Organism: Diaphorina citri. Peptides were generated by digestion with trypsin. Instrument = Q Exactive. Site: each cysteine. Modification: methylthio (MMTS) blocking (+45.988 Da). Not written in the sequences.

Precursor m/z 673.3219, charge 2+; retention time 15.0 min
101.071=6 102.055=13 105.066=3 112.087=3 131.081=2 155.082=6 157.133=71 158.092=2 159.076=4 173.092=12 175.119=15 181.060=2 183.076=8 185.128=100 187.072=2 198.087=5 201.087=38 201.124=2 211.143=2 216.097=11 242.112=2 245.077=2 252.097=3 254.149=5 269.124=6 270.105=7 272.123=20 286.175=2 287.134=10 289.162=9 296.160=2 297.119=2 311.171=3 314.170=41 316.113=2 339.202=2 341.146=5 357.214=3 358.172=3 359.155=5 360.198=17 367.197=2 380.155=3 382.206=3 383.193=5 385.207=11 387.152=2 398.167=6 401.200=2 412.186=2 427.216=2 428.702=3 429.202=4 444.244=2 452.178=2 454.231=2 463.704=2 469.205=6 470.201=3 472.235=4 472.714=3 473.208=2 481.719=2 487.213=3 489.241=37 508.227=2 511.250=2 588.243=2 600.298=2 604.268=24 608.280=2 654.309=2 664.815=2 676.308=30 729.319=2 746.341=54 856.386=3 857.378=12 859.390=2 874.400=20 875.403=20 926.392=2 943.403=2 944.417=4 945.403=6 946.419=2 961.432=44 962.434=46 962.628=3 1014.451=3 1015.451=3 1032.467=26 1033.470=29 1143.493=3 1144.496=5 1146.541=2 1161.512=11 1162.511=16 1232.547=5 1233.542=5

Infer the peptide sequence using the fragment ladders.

The precursor sits at m/z 673.3219 with charge 2+, so the neutral mass is 1344.629 Da.

The y series goes from the C-terminus, and its starting value is water plus a proton (19.018):
y1 175.119: +156.101 = R
y2 289.162: +114.043 = N
y3 360.198: +71.036 = A
y4 489.241: +129.043 = E
y5 604.268: +115.027 = D
y7 746.341: +142.073 = maybe A + A
y8 874.400: +128.059 = Q
y9 961.432: +87.032 = S
y10 1032.467: +71.035 = A
y11 1161.512: +129.045 = E
y12 1232.547: +71.035 = A
Whole peptide (MH+) minus the last y ion: 113.09 = L/I

b series, reading in from the N-terminus, initial value a proton (1.007):
b2 185.128: +184.121 = perhaps A + L/I (order unknown)
b3 314.170: +129.042 = E
b4 385.207: +71.037 = A
b5 472.235: +87.028 = S
b6 600.298: +128.063 = Q

Together the steps give LAEASQ[142.073]DEANR, with each open stretch written as its mass. L is written for L/I.

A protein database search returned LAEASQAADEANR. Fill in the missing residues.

142.073 Da is AA, whose residues add up to 142.074.
The whole peptide comes to 1344.627 Da, against 1344.629 measured.

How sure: 99%
What each peak is: Q immonium at 101.07; E immonium at 102.06; R-NH3 immonium at 112.09; int AS-CO at 131.08; a2+ at 157.13; y1-NH3+ at 158.09; int AS at 159.08; int AE-CO at 173.09; y1+ at 175.12; int AE-H2O at 183.08; b2+ at 185.13; int AD at 187.07; int SQ-H2O at 198.09; int AE at 201.09; int SQ at 216.10; int DE at 245.08; int ASQ-H2O at 269.12; int AEA at 272.12; a3+ at 286.18; int ASQ at 287.13; y2+ at 289.16; b3-H2O+ at 296.16; b3+ at 314.17; int ADE at 316.11; a4+ at 357.21; int ASQA at 358.17; int AEAS at 359.16; y3+ at 360.20; b4-H2O+ at 367.20; b4+ at 385.21; int AADE at 387.15; y8-H2O++ at 428.70; a5+ at 444.24; b5-H2O+ at 454.23; b5+ at 472.24; y4+ at 489.24; y10-NH3++ at 508.23; b6+ at 600.30; y5+ at 604.27; b7-NH3+ at 654.31; y7-NH3+ at 729.32; y7+ at 746.34; y8-H2O+ at 856.39; y8-NH3+ at 857.38; y8+ at 874.40; y8+ iso1 at 875.40; y9+ at 961.43; y9+ iso1 at 962.43; y10-H2O+ at 1014.45; y10-NH3+ at 1015.45; y10+ at 1032.47; y10+ iso1 at 1033.47; y11-H2O+ at 1143.49; y11+ at 1161.51; y12+ at 1232.55; y12+ iso1 at 1233.54